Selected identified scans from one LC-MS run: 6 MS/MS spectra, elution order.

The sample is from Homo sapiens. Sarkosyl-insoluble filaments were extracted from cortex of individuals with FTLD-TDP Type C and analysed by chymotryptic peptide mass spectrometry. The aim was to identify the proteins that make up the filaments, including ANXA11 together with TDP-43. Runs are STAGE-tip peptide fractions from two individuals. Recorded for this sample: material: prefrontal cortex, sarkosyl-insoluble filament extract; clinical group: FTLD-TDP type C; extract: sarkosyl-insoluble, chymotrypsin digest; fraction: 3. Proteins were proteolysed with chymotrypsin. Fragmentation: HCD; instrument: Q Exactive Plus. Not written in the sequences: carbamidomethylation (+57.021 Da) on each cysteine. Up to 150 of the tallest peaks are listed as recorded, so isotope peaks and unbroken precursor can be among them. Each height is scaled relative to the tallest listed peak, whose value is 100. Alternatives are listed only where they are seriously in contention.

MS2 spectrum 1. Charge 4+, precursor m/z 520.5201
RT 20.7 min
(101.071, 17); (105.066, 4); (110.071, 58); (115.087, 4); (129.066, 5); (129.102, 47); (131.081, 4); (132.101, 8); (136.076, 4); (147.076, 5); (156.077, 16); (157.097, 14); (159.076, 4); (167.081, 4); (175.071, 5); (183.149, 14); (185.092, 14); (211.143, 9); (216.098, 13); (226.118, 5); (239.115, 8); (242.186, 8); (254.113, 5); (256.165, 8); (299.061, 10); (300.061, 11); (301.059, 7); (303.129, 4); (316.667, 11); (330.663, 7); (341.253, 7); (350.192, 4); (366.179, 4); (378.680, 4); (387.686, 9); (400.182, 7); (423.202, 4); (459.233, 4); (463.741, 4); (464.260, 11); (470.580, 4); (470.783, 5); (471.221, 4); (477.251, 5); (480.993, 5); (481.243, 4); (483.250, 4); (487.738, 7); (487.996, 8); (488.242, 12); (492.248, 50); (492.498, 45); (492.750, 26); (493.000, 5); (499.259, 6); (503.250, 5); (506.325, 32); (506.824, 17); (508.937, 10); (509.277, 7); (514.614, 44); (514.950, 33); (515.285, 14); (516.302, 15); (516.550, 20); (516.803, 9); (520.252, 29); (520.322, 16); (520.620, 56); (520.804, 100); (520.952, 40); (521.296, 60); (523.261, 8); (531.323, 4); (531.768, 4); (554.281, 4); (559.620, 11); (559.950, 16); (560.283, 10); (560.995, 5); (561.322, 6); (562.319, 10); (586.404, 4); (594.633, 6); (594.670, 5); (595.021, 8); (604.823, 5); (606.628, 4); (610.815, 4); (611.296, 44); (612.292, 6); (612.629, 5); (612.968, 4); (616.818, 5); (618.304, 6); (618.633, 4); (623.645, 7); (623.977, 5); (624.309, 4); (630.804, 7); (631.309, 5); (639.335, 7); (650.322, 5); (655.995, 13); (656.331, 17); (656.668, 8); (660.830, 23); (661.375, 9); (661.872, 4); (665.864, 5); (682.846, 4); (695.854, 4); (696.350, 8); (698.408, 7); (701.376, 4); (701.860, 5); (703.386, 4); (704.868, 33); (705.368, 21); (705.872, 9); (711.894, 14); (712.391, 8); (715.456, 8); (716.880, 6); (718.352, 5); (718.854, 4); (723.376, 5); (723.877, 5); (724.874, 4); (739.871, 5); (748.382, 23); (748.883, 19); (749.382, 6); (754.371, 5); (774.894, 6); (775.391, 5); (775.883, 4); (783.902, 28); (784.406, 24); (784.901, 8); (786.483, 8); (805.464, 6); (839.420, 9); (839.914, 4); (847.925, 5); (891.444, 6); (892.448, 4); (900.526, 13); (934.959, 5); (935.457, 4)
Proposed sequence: LPSSQASPSRPSQGHSKSQL
Confidence: probable, 90%
Peak annotations: 132.101: y1+; 562.319: y5+; 350.192: y6++; 704.868: y13++; 748.382: y14++; 499.259: y14+++; 783.902: y15++; 847.925: y16++; 891.444: y17++; 594.633: y17+++; 934.959: y18++; 623.645: y18+++; 655.995: y19+++; 492.248: y19++++; 211.143: b2+; 695.854: y13-H2O++; 696.350: y13-NH3++; 739.871: y14-NH3++; 774.894: y15-H2O++; 839.420: y16-NH3++; 183.149: a2+; 303.129: internal-SSQ; 400.182: internal-PSSQ; 471.221: internal-PSSQA; 101.071: immonium Q; 110.071: immonium H; 492.498: y19++++ 13C; 492.750: y19++++ 13C2; 493.000: y19++++ 13C3; 623.977: y18+++ 13C; 624.309: y18+++ 13C2; 656.331: y19+++ 13C; 656.668: y19+++ 13C2; 705.368: y13++ 13C; 705.872: y13++ 13C2; 748.883: y14++ 13C; 749.382: y14++ 13C2; 775.391: y15-H2O++ 13C; 784.406: y15++ 13C; 784.901: y15++ 13C2; 935.457: y18++ 13C

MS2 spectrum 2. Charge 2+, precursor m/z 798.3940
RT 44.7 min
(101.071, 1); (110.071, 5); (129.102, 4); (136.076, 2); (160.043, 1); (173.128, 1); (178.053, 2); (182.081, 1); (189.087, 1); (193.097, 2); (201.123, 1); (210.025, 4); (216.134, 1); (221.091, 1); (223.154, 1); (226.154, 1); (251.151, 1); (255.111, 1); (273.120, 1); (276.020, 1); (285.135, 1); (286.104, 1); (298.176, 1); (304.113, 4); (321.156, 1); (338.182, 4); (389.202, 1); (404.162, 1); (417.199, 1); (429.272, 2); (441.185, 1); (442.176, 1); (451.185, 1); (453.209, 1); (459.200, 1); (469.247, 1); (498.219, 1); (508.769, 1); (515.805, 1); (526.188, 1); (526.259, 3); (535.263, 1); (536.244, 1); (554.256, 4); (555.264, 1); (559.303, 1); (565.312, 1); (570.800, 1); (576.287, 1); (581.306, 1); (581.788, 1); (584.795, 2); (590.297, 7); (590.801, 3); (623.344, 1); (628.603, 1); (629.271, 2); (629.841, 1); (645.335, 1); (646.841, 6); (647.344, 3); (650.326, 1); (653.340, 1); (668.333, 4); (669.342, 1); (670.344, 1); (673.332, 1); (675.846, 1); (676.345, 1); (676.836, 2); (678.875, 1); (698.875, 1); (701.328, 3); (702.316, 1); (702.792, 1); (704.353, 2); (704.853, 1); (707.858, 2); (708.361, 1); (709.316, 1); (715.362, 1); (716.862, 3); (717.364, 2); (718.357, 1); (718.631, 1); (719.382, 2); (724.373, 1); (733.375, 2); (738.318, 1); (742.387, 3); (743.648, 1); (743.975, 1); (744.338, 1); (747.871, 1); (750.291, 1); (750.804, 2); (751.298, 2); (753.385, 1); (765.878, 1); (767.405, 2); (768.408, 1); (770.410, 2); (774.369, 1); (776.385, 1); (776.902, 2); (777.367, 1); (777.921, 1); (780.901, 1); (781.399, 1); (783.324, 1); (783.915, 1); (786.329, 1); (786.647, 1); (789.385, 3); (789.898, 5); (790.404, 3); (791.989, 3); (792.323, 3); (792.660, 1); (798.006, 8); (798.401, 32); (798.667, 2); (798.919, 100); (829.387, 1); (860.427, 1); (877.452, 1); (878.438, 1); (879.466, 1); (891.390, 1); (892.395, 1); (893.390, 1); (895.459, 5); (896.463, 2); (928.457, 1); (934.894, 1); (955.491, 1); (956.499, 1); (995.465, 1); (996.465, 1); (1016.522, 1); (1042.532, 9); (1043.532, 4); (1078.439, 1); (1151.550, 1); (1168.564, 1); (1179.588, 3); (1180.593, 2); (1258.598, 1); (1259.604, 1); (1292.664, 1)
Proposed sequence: TSDLHFQVSKDRY
Confidence: confident, 99%
Peak annotations: 182.081: y1+; 338.182: y2+; 453.209: y3+; 581.306: y4+; 668.333: y5+; 767.405: y6+; 895.459: y7+; 1042.532: y8+; 1179.588: y9+; 590.297: y9++; 1292.664: y10+; 646.841: y10++; 704.353: y11++; 747.871: y12++; 189.087: b2+; 304.113: b3+; 417.199: b4+; 554.256: b5+; 701.328: b6+; 829.387: b7+; 928.457: b8+; 1258.598: b11+; 707.858: b12++; 321.156: y2-NH3+; 650.326: y5-H2O+; 877.452: y7-H2O+; 878.438: y7-NH3+; 581.788: y9-NH3++; 286.104: b3-H2O+; 536.244: b5-H2O+; 389.202: a4+; 526.259: a5+; 673.332: a6+; 789.385: prec-H2O++; 216.134: internal-SK; 223.154: internal-LH-CO; 251.151: internal-LH; 285.135: internal-HF; 101.071: immonium Q; 110.071: immonium H; 136.076: immonium Y; 555.264: b5+ 13C; 590.801: y9++ 13C; 647.344: y10++ 13C; 669.342: y5+ 13C; 670.344: y5+ 13C2; 704.853: y11++ 13C; 708.361: b12++ 13C; 768.408: y6+ 13C; 896.463: y7+ 13C; 1043.532: y8+ 13C; 1180.593: y9+ 13C; 1259.604: b11+ 13C

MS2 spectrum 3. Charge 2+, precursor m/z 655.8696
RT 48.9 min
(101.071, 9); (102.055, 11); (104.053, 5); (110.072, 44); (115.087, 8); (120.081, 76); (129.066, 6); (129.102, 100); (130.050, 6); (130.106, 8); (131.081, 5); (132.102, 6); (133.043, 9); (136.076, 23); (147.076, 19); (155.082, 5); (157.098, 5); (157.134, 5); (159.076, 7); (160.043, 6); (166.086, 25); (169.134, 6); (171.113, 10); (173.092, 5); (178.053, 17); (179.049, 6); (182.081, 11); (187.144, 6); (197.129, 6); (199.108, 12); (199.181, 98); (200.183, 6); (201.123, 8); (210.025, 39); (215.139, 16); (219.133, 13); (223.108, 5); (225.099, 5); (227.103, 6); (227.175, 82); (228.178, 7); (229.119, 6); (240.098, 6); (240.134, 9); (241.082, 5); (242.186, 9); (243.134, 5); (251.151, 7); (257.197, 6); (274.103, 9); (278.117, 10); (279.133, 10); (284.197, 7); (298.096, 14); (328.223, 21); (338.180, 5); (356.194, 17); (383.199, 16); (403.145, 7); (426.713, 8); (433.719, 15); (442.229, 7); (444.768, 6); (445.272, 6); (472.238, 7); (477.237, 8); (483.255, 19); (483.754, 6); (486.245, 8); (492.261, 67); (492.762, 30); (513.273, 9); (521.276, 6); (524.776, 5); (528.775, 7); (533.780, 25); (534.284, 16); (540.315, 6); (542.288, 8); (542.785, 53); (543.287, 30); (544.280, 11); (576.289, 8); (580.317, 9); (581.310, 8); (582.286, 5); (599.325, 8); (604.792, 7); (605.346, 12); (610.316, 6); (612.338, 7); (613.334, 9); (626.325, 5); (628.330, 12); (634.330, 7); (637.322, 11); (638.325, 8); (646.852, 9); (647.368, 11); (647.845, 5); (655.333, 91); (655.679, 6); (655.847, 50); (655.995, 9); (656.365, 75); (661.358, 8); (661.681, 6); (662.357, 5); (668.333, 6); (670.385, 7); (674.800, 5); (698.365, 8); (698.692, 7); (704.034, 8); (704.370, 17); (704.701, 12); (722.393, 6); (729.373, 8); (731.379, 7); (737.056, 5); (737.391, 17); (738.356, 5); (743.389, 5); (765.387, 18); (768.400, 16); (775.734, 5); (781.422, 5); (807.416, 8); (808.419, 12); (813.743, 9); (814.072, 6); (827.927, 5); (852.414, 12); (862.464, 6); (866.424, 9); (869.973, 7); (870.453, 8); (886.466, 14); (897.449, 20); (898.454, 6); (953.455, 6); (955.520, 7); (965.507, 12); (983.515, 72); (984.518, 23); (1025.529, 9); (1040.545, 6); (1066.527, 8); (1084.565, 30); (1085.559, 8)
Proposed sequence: LITPSEKSVHSL
Confidence: confident, 99%
Peak annotations: 132.102: y1+; 219.133: y2+; 356.194: y3+; 542.288: y5+; 670.385: y6+; 886.466: y8+; 983.515: y9+; 492.261: y9++; 1084.565: y10+; 542.785: y10++; 599.325: y11++; 227.175: b2+; 328.223: b3+; 201.123: y2-H2O+; 338.180: y3-H2O+; 781.422: y7-H2O+; 965.507: y9-H2O+; 483.255: y9-H2O++; 533.780: y10-H2O++; 581.310: b11-H2O++; 199.181: a2+; 442.229: internal-PSEK; 628.330: internal-PSEKSV; 102.055: immonium E; 110.072: immonium H; 200.183: a2+ 13C; 228.178: b2+ 13C; 483.754: y9-H2O++ 13C; 492.762: y9++ 13C; 534.284: y10-H2O++ 13C; 543.287: y10++ 13C; 984.518: y9+ 13C; 1085.559: y10+ 13C

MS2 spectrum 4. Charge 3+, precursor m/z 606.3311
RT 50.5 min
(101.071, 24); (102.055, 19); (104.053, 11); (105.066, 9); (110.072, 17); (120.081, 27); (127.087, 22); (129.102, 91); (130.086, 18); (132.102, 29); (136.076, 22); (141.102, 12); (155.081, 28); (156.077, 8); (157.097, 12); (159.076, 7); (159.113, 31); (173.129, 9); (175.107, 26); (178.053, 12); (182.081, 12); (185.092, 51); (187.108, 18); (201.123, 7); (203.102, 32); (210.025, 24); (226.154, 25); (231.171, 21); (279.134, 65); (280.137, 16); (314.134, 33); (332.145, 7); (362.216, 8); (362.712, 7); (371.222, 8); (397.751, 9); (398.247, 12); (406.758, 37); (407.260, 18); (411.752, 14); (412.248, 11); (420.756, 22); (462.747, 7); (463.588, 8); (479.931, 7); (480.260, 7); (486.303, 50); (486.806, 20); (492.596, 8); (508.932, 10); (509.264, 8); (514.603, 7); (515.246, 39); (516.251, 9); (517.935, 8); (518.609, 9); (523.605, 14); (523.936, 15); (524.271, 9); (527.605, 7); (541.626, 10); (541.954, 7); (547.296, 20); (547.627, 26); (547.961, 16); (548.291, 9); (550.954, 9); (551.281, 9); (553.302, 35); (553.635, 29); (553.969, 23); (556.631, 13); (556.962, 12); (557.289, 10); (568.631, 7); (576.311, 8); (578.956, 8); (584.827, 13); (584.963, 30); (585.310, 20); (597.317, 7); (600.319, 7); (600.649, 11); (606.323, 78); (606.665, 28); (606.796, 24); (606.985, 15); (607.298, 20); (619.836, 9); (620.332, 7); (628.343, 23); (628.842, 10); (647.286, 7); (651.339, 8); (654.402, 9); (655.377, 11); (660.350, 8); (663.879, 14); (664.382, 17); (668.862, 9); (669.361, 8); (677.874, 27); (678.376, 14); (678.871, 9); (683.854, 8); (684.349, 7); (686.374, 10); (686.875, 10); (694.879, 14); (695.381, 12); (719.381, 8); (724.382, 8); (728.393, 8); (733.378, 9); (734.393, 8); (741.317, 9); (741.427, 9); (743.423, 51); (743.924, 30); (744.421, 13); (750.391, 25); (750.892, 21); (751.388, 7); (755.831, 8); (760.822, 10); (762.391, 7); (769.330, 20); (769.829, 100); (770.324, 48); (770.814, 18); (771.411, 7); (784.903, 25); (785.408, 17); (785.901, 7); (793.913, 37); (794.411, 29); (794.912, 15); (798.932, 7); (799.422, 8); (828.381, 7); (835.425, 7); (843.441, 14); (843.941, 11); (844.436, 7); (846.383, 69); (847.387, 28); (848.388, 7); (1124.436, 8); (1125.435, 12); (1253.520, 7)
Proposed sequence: TTEPKSSDVRKAAQSVL
Confidence: confident, 99%
Peak annotations: 132.102: y1+; 231.171: y2+; 486.303: y9++; 743.423: y14++; 203.102: b2+; 332.145: b3+; 557.289: b5+; 846.383: b8+; 551.281: b10++; 750.391: b14++; 793.913: b15++; 843.441: b16++; 798.932: y15-H2O++; 185.092: b2-H2O+; 314.134: b3-H2O+; 828.381: b8-H2O+; 784.903: b15-H2O++; 175.107: a2+; 600.649: prec-NH3+++; 515.246: internal-PKSSD; 101.071: immonium Q; 102.055: immonium E; 486.806: y9++ 13C; 516.251: internal-PKSSD 13C; 743.924: y14++ 13C; 744.421: y14++ 13C2; 750.892: b14++ 13C; 751.388: b14++ 13C2; 785.408: b15-H2O++ 13C; 794.411: b15++ 13C; 794.912: b15++ 13C2; 843.941: b16++ 13C; 844.436: b16++ 13C2; 847.387: b8+ 13C; 848.388: b8+ 13C2

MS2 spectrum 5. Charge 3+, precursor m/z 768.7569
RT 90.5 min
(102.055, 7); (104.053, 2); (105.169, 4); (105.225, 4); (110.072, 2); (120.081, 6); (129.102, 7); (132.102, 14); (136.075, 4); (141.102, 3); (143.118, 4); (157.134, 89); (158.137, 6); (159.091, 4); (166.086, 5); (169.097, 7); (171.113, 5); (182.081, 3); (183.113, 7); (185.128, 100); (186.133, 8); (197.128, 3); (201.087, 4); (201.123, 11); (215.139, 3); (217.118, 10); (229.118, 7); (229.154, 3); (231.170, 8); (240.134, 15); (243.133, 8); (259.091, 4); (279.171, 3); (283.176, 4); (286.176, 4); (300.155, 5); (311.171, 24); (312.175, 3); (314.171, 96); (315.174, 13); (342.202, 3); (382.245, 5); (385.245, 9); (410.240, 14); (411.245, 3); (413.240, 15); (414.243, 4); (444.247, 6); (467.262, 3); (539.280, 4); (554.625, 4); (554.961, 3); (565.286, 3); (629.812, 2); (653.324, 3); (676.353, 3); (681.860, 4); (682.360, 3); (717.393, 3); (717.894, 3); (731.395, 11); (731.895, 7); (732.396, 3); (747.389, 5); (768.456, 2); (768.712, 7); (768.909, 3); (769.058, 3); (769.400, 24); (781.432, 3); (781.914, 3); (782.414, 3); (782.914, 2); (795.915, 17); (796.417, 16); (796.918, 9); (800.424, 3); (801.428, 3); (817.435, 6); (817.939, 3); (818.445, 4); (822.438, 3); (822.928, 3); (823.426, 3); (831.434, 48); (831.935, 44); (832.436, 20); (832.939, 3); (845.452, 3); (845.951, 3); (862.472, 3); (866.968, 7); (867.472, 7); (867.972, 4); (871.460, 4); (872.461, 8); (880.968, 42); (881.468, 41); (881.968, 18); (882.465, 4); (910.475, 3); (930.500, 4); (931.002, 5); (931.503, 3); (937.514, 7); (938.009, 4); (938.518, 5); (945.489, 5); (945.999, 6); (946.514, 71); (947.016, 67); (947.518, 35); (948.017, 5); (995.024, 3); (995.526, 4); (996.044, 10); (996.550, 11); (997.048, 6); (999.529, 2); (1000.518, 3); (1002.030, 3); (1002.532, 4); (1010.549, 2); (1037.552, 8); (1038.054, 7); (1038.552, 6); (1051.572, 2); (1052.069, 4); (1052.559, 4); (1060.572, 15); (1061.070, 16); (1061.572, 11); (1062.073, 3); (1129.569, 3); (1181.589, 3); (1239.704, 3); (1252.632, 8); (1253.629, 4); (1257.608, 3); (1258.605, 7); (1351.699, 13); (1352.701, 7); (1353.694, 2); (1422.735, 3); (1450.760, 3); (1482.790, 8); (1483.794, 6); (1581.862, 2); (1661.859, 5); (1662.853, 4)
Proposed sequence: ALEVPAAAVGGEKRPEQAVEAVL
Confidence: confident, 99%
Peak annotations: 132.102: y1+; 231.170: y2+; 1239.704: y11+; 1482.790: y14+; 1581.862: y15+; 862.472: y17++; 946.514: y19++; 996.044: y20++; 1060.572: y21++; 185.128: b2+; 314.171: b3+; 413.240: b4+; 937.514: b19++; 1002.030: b20++; 1037.552: b21++; 1051.572: y21-H2O++; 157.134: a2+; 286.176: a3+; 385.245: a4+; 141.102: internal-PA-CO; 143.118: internal-AV-CO; 169.097: internal-PA; 171.113: internal-AV; 197.128: internal-VP; 201.087: internal-EA; 201.123: internal-EV-CO; 215.139: internal-LE-CO; 229.118: internal-EV; 240.134: internal-PAA; 243.133: internal-LE; 300.155: internal-AVE; 311.171: internal-PAAA; 342.202: internal-LEV; 410.240: internal-PAAAV; 414.243: internal-EKR; 467.262: internal-PAAAVG; 102.055: immonium E; 158.137: a2+ 13C; 186.133: b2+ 13C; 312.175: internal-PAAA 13C; 315.174: b3+ 13C; 411.245: internal-PAAAV 13C; 938.009: b19++ 13C; 938.518: b19++ 13C2; 947.016: y19++ 13C; 947.518: y19++ 13C2; 948.017: y19++ 13C3; 996.550: y20++ 13C; 997.048: y20++ 13C2; 1002.532: b20++ 13C; 1038.054: b21++ 13C; 1038.552: b21++ 13C2; 1052.069: y21-H2O++ 13C; 1061.070: y21++ 13C; 1061.572: y21++ 13C2; 1062.073: y21++ 13C3; 1483.794: y14+ 13C

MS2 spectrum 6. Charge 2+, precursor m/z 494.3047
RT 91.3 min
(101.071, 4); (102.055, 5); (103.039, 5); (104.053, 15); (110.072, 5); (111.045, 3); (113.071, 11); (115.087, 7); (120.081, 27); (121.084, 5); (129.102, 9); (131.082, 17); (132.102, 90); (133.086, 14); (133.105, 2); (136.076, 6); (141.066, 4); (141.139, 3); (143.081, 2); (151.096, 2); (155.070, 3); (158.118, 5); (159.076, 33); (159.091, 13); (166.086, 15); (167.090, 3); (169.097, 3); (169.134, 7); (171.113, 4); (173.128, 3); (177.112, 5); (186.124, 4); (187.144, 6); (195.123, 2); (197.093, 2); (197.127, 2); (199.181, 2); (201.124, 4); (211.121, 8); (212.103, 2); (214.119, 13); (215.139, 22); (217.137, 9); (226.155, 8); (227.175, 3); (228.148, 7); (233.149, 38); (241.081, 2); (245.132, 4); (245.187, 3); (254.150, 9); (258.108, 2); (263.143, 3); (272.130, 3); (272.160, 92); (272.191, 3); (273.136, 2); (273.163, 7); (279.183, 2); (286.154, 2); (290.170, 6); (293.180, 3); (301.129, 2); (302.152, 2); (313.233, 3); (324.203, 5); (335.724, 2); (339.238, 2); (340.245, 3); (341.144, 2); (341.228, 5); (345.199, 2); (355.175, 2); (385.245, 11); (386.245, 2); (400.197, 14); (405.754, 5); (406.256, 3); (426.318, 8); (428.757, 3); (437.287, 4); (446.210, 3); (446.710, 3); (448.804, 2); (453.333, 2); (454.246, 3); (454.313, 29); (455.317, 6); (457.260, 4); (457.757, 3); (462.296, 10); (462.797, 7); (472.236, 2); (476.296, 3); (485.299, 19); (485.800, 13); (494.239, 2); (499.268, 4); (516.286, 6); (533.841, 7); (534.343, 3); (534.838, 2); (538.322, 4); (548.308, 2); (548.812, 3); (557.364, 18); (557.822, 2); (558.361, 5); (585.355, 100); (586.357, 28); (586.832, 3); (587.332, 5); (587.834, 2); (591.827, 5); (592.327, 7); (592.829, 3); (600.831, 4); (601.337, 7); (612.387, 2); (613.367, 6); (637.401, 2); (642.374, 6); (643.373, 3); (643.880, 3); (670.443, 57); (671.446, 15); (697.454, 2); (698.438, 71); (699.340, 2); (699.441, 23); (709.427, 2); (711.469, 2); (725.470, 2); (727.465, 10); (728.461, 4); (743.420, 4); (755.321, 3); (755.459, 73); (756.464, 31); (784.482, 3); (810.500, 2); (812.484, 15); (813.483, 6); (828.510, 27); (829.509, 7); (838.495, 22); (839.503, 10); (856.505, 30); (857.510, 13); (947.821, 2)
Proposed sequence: ARIIMIGTL
Confidence: confident, 99%
Peak annotations: 132.102: y1+; 233.149: y2+; 290.170: y3+; 228.148: b2+; 341.228: b3+; 454.313: b4+; 585.355: b5+; 293.180: b5++; 698.438: b6+; 755.459: b7+; 856.505: b8+; 428.757: b8++; 215.139: y2-H2O+; 272.160: y3-H2O+; 385.245: y4-H2O+; 516.286: y5-H2O+; 211.121: b2-NH3+; 324.203: b3-NH3+; 437.287: b4-NH3+; 838.495: b8-H2O+; 313.233: a3+; 426.318: a4+; 670.443: a6+; 727.465: a7+; 828.510: a8+; 485.299: prec-H2O++; 131.082: internal-GT-CO; 141.066: internal-GT-H2O; 159.076: internal-GT; 171.113: internal-IG; 199.181: internal-II-CO; 217.137: internal-IM-CO; 227.175: internal-II; 245.132: internal-IM; 302.152: internal-MIG; 104.053: immonium M; 133.105: y1+ 13C; 273.163: y3-H2O+ 13C; 386.245: y4-H2O+ 13C; 455.317: b4+ 13C; 485.800: prec-H2O++ 13C; 586.357: b5+ 13C; 671.446: a6+ 13C; 699.441: b6+ 13C; 756.464: b7+ 13C; 829.509: a8+ 13C; 839.503: b8-H2O+ 13C; 857.510: b8+ 13C